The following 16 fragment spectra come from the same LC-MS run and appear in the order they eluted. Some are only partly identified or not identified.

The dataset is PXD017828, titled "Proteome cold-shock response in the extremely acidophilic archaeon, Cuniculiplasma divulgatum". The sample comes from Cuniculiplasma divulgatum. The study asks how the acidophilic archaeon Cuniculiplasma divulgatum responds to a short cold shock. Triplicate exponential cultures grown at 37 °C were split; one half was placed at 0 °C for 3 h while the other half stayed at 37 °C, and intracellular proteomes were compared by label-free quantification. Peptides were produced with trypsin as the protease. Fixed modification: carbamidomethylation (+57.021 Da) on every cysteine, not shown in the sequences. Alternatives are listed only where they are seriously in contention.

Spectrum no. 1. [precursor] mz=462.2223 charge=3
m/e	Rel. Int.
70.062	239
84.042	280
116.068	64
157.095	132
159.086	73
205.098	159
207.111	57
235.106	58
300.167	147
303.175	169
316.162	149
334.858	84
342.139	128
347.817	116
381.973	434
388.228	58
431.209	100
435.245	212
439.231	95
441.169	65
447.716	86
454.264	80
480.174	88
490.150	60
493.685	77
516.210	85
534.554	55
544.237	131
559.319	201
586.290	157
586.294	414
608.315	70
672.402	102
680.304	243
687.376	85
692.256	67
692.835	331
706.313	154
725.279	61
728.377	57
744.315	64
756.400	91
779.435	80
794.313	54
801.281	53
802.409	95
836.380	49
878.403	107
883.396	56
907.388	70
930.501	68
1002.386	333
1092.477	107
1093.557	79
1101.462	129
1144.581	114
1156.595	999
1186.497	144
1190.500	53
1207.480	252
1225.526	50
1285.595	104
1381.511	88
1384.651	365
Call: VEIHELGDEESK [60%]
Matched peaks: 608.315 (b_5); 692.835 (p²⁺); 1285.595 (y_11); 1384.651 (p)

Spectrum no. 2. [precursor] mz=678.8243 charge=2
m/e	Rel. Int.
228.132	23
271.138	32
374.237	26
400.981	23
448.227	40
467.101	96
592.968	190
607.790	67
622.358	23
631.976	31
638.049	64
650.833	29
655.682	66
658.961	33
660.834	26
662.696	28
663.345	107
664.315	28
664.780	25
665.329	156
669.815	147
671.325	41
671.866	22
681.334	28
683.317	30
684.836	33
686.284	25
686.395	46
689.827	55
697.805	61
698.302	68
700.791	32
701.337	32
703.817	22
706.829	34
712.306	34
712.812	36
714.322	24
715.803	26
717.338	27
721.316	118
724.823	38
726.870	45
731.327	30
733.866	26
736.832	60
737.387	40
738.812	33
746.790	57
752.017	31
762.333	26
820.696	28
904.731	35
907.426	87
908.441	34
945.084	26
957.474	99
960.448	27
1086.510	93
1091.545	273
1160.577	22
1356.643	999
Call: AAQEGYDTFVQK [90%]
Elemental formula: C60H89N15O21; Theoretical neutral mass: 1355.6357 Da; Share of listed intensity explained: 37%; Bonds covered: 6 of 11
Matched peaks: 271.138 (b_3); 374.237 (y_3); 607.790 (y_10²⁺); 622.358 (y_5); 669.815 (p-H2O²⁺); 737.387 (y_6); 957.474 (y_8); 1086.510 (y_9); 1356.643 (p)

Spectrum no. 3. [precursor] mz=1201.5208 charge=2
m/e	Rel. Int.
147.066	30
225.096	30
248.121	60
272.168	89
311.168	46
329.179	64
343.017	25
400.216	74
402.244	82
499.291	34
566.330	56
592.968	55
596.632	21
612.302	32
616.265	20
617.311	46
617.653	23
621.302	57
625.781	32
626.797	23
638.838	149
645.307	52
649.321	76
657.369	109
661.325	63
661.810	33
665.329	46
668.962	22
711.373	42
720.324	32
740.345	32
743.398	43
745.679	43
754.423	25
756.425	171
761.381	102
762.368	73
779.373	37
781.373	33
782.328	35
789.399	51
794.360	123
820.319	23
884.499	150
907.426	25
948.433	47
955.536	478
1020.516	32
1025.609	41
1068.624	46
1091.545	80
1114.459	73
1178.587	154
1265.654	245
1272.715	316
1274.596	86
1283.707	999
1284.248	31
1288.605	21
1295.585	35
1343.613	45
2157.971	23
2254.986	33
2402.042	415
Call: VEDEPQESAEPENSEEVEKVE [60%]
Matched peaks: 948.433 (y_8); 1114.459 (b_10); 1288.605 (y_11); 2254.986 (b_20); 2402.042 (p)

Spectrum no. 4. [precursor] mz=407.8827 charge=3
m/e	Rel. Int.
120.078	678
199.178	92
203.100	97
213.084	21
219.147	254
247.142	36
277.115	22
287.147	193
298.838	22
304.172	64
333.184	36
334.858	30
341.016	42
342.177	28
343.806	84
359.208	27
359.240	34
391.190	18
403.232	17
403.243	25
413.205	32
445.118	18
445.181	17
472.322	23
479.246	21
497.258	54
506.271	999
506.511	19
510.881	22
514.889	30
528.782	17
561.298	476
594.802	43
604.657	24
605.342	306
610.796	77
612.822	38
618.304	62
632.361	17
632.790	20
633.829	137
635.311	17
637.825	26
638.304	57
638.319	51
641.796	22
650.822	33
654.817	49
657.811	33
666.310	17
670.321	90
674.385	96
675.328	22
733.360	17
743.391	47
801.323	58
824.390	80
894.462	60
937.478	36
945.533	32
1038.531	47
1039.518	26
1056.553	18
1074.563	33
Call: FEEALKDIEK [90%]
Elemental formula: C55H88N12O19; Theoretical neutral mass: 1220.6289 Da; Share of listed intensity explained: 3%; Bonds covered: 3 of 9; Protein match: TPR repeats containing protein (CPM_0283, A0A1N5SQM0)
Matched peaks: 277.115 (b_2); 528.782 (y_9-H2O²⁺); 632.361 (y_5); 945.533 (y_8); 1056.553 (y_9-H2O); 1074.563 (y_9)

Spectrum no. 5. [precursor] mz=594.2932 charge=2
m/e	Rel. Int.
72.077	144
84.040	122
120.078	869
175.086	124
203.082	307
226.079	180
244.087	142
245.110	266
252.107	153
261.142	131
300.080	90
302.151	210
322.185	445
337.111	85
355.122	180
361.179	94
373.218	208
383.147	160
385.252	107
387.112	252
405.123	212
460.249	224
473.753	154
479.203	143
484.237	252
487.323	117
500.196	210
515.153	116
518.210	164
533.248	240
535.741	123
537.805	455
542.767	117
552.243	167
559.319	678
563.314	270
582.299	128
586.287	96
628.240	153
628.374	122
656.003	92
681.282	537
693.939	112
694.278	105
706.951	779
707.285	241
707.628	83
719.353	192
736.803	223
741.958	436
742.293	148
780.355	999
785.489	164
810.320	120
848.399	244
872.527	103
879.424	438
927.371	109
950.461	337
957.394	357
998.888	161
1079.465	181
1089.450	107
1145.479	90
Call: DDTDLSGVPIR [60%]
Matched peaks: 385.252 (y_3); 628.374 (y_6)

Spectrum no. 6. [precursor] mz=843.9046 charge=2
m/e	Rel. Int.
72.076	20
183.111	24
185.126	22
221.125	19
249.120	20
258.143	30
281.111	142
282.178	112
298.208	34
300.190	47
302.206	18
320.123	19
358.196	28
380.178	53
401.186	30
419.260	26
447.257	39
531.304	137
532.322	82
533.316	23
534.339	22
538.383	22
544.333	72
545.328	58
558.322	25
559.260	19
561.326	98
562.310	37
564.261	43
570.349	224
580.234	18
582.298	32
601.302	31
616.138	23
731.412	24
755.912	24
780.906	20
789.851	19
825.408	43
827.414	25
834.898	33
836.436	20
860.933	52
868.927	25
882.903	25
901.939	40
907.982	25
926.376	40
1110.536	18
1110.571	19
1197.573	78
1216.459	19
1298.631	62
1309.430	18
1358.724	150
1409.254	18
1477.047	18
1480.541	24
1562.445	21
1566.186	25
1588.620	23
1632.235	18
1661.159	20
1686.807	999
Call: SVAMTSSEYTENIVR [90%]
Elemental formula: C70H115N19O27S; Theoretical neutral mass: 1685.7931 Da; Share of listed intensity explained: 35%; Bonds covered: 5 of 14; Protein match: Glucosamine--fructose-6-phosphate aminotransferase (CSP5_1665, A0A1N5W748)
Matched peaks: 258.143 (b_3); 559.260 (b_6-H2O); 731.412 (y_6); 834.898 (p-H2O²⁺); 1110.536 (y_9); 1197.573 (y_10); 1298.631 (y_11); 1686.807 (p)

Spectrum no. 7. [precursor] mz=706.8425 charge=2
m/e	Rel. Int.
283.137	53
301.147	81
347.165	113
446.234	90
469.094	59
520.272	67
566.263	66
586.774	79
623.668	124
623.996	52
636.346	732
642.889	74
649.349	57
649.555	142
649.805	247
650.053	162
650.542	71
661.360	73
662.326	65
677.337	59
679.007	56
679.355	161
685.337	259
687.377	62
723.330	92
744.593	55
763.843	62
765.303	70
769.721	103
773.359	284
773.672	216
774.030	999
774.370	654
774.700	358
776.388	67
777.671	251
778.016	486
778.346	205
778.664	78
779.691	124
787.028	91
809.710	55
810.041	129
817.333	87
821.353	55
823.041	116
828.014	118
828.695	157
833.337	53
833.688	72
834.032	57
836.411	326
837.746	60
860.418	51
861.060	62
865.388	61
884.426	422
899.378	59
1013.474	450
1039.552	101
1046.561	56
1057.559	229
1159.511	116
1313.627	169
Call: VGSGVEYFQVGDR [90%]
Elemental formula: C62H93N17O21; Theoretical neutral mass: 1411.6732 Da; Share of listed intensity explained: 13%; Bonds covered: 6 of 12
Matched peaks: 283.137 (b_4-H2O); 301.147 (b_4); 347.165 (y_3); 446.234 (y_4); 884.426 (y_7); 1013.474 (y_8); 1313.627 (y_12)

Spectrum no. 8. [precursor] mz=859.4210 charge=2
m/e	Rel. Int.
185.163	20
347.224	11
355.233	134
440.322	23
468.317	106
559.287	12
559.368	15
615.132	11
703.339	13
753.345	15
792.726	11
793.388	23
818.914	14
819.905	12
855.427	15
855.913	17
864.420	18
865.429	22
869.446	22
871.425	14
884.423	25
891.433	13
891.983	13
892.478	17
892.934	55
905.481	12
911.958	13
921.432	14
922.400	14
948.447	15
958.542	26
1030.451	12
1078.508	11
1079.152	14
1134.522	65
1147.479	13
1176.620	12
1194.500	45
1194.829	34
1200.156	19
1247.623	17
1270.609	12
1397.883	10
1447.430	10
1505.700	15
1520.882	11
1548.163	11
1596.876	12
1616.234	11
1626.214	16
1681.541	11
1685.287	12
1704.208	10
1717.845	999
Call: VIEELGEDEEDITVK [90%]
Elemental formula: C73H120N16O31; Theoretical neutral mass: 1716.8305 Da; Share of listed intensity explained: 54%; Bonds covered: 5 of 14
Matched peaks: 185.163 (a_2); 347.224 (y_3); 753.345 (y_13²⁺); 948.447 (y_8); 1134.522 (y_10); 1247.623 (y_11); 1505.700 (y_13); 1717.845 (p)

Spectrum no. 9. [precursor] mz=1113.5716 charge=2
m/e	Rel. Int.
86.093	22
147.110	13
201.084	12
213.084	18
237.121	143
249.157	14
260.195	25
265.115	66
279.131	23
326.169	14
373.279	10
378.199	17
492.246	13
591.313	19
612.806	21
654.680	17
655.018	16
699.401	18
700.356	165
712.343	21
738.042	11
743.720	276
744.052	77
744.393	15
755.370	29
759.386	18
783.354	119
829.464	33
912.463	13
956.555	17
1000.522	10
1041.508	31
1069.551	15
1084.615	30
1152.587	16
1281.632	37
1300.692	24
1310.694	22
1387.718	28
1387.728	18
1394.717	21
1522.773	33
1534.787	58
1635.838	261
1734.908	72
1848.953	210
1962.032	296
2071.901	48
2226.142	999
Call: TYLNVTFSSEGAKPSEIINR [90%]
Elemental formula: C98H156N26O33; Theoretical neutral mass: 2225.1328 Da; Share of listed intensity explained: 65%; Bonds covered: 9 of 19; Protein match: Uncharacterized protein (CPM_0756, A0A1N5U0I1)
Matched peaks: 237.121 (a_2); 265.115 (b_2); 378.199 (b_3); 492.246 (b_4); 591.313 (b_5); 759.386 (y_14-NH3²⁺); 956.555 (y_8); 1084.615 (y_10); 1300.692 (y_12); 1387.718 (y_13); 1534.787 (y_14); 1635.838 (y_15); 1734.908 (y_16); 1848.953 (y_17); 1962.032 (y_18); 2226.142 (p)

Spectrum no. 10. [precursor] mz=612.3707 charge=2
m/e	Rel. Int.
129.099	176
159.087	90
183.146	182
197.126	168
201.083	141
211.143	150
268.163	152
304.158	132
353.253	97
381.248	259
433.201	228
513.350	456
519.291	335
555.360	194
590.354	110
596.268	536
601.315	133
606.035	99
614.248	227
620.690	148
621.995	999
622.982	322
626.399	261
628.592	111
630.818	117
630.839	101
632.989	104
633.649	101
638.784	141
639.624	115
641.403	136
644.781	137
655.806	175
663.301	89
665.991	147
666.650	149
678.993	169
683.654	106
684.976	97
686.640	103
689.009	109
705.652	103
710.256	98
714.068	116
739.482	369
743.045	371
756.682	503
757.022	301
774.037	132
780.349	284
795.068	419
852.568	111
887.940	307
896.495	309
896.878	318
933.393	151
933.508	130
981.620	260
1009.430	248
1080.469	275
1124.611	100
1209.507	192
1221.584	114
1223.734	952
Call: LEELIAPIVAR [90%]
Elemental formula: C56H98N14O16; Theoretical neutral mass: 1222.7285 Da; Share of listed intensity explained: 15%; Bonds covered: 5 of 10; Protein match: Chaperone protein DnaK (dnaK, A0A1N5UXW8)
Matched peaks: 555.360 (y_5); 626.399 (y_6); 739.482 (y_7); 852.568 (y_8); 981.620 (y_9); 1223.734 (p)

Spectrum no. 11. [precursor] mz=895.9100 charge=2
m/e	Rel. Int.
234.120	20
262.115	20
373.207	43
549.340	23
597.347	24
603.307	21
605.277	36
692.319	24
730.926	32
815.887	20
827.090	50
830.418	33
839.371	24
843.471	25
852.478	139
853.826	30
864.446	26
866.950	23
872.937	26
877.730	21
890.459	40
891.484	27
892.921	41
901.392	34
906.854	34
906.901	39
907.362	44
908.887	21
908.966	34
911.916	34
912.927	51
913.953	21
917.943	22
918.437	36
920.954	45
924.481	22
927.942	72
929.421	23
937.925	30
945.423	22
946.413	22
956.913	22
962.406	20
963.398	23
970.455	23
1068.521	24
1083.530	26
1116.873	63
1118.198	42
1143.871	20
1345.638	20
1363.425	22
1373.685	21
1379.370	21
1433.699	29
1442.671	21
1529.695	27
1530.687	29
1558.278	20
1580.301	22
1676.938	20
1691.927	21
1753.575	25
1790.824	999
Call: NFSTEEITDELSYSR [90%]
Elemental formula: C76H115N19O31; Theoretical neutral mass: 1789.8006 Da; Share of listed intensity explained: 6%; Bonds covered: 4 of 14; Protein match: Uncharacterized protein (CPM_1866, A0A1N5WPH5)
Matched peaks: 234.120 (a_2); 262.115 (b_2); 970.455 (y_8); 1083.530 (y_9); 1442.671 (y_12); 1529.695 (y_13); 1530.687 (y_13 M+1)

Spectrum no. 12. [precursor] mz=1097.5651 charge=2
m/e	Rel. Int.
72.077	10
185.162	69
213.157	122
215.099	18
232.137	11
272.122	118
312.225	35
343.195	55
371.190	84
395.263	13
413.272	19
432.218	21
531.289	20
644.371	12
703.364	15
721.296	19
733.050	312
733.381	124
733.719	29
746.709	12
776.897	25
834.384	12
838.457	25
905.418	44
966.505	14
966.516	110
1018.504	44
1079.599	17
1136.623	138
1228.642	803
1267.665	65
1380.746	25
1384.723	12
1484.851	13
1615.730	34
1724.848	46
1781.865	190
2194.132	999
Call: VLVTGGDGDLMGIGAGHLVAEGR [99%]
Elemental formula: C93H156N28O31S; Theoretical neutral mass: 2193.1212 Da; Share of listed intensity explained: 74%; Bonds covered: 15 of 22
Matched peaks: 185.162 (a_2); 213.157 (b_2); 232.137 (y_2); 312.225 (b_3); 395.263 (b_4-H2O); 413.272 (b_4); 432.218 (y_4); 531.289 (y_5); 644.371 (y_6); 776.897 (y_16²⁺); 838.457 (y_8); 966.516 (y_10); 1079.599 (y_11); 1136.623 (y_12); 1228.642 (b_13); 1267.665 (y_13); 1380.746 (y_14); 1724.848 (y_18); 1781.865 (y_19); 2194.132 (p)

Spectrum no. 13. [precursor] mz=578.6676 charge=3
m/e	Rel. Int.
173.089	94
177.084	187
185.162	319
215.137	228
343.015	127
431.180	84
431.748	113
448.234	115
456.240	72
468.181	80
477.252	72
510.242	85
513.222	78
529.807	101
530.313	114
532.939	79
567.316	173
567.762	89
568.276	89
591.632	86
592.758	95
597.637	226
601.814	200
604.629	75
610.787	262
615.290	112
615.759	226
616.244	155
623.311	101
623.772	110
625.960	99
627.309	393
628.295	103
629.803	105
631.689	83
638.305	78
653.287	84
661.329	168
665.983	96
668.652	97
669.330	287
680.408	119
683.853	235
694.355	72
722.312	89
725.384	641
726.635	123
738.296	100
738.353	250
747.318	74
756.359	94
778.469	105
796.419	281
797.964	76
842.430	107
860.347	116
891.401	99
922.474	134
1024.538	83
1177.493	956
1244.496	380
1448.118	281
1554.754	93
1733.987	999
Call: RPALEIVLTELHSGAK [60%]
Matched peaks: 173.089 (y_4-NH3²⁺); 567.316 (b_5); 680.408 (b_6); 842.430 (y_8); 1733.987 (p)

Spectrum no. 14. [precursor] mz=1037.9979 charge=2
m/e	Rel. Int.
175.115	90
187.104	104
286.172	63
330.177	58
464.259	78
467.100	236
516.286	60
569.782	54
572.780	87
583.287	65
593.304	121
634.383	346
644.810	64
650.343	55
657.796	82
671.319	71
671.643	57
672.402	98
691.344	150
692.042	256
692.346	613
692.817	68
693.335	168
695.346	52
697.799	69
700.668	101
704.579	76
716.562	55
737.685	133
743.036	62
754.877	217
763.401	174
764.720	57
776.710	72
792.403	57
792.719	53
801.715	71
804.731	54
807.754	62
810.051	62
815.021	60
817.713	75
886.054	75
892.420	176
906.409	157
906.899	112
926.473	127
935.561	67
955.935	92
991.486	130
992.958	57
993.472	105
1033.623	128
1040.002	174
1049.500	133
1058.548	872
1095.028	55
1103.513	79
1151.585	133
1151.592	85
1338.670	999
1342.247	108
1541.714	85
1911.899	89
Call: SVVTFTCEPQYAVEAAFR [90%]
Elemental formula: C93H139N23O29S; Theoretical neutral mass: 2073.9830 Da; Share of listed intensity explained: 12%; Bonds covered: 7 of 17; Protein match: glutamate formimidoyltransferase (CPM_0208, A0A1N5SIF3)
Matched peaks: 286.172 (b_3); 464.259 (y_4); 516.286 (b_5-H2O); 593.304 (y_5); 763.401 (y_7); 906.409 (b_8-H2O); 926.473 (y_8); 1151.585 (y_10); 1541.714 (y_13)

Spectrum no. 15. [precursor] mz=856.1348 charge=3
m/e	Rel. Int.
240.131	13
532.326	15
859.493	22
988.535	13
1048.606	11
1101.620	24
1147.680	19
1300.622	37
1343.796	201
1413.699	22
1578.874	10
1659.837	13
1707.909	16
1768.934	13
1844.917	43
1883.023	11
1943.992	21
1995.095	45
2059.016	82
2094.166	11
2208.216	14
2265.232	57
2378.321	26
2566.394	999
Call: STLGNVLIGHPNYVIEGGSIILDGK [90%]
Elemental formula: C115H188N30O36; Theoretical neutral mass: 2565.3803 Da; Share of listed intensity explained: 72%; Bonds covered: 9 of 24; Protein match: FeS assembly ATPase SufC (CPM_0640, A0A1N5TSS3)
Matched peaks: 859.493 (y_9); 988.535 (y_10); 1101.620 (y_11); 1578.874 (b_15); 1707.909 (b_16); 1768.934 (y_17); 1995.095 (y_19); 2094.166 (y_20); 2208.216 (y_21); 2265.232 (y_22); 2378.321 (y_23); 2566.394 (p)

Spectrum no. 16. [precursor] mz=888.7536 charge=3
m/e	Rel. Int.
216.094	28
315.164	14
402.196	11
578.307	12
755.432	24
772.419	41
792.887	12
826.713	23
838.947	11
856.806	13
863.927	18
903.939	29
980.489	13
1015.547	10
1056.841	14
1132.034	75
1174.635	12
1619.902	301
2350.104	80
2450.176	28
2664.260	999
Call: SQVSPMELENSVLSIDQEMEKDR [60%]
Matched peaks: 216.094 (b_2); 315.164 (b_3); 402.196 (b_4); 1132.034 (y_19²⁺); 2350.104 (y_20)